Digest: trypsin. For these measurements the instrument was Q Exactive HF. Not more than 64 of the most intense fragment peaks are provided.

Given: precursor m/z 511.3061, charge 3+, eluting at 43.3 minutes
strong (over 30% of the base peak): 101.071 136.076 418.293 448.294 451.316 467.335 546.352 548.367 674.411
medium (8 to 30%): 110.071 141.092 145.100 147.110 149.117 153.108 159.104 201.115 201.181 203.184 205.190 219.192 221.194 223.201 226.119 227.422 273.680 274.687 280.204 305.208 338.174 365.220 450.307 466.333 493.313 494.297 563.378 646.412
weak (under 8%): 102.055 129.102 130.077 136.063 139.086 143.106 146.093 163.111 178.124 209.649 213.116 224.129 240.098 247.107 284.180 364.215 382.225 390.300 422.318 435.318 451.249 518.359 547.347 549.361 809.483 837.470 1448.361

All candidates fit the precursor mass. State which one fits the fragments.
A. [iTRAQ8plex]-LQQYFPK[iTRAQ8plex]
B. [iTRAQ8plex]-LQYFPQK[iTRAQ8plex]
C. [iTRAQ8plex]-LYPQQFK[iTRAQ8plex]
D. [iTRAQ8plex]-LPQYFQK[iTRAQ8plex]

A. Count the b and y ions that match: 7 for A, 3 for B, 2 for C and 2 for D.

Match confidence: 99%
Peak annotations:
y1 451.316
y2 548.367
y2^2 274.687
b1 418.293
b2 546.352
b3 674.411
b4 837.470
a1 390.300
a2 518.359
a3 646.412
a4 809.483
Imm-Q 101.071
Imm-Y 136.076
tag ion 305.208